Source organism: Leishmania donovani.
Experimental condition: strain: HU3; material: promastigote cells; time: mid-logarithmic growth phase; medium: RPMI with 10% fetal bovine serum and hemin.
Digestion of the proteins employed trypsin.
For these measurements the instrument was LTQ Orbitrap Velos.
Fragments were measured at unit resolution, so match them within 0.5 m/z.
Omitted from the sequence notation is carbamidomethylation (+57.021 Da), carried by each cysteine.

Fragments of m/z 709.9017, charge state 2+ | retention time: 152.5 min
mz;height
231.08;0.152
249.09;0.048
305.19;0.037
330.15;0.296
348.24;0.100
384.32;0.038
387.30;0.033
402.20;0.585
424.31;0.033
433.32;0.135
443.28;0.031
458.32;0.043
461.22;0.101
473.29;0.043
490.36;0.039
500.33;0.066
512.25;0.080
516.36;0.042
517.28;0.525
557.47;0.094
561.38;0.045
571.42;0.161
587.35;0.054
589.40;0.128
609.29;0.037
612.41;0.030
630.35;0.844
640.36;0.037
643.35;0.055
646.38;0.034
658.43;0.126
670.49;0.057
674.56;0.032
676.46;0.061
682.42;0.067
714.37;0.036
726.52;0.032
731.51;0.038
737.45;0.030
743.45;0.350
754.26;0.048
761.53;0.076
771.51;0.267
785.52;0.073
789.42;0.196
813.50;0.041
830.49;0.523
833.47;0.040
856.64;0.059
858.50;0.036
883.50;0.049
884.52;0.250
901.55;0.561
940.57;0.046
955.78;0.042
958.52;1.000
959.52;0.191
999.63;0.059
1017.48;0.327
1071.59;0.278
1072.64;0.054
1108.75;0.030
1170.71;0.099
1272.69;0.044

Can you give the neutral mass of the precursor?
It comes to 1417.789 Da, via (m/z − 1.00728) × 2.

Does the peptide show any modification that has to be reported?
Modifications to report: none.

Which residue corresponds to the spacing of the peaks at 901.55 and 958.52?
It works out to 56.97, which fits glycine (G) (residue mass 57.02).

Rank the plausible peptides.
- FTVIGASLIDPSAK: 0.99

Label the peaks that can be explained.
mz,ion
231.08,b2-H2O
249.09,b2
305.19,y3
330.15,b3-H2O
348.24,b3
384.32,y4-H2O
402.20,y4
433.32,a4
443.28,b4-H2O
461.22,b4
490.36,a5
517.28,y5
561.38,a6
571.42,b6-H2O
589.40,b6
612.41,y6-H2O
630.35,y6
658.43,b7-H2O
676.46,b7
743.45,y7
761.53,a8
771.51,b8-H2O
789.42,b8
813.50,y8-NH3
830.49,y8
883.50,y9-H2O
884.52,b9-H2O or y9-NH3
901.55,y9
940.57,y10-H2O
958.52,y10
959.52,y10 isotope
999.63,b10-H2O
1017.48,b10
1071.59,y11
1072.64,y11 isotope
1170.71,y12
1272.69,b13

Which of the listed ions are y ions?
y3, y4, y5, y6, y7, y8, y9, y10, y11 and y12.

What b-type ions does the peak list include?
b2, b3, b4, b6, b7, b8, b10 and b13.

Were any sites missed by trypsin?
Missed cleavages: none.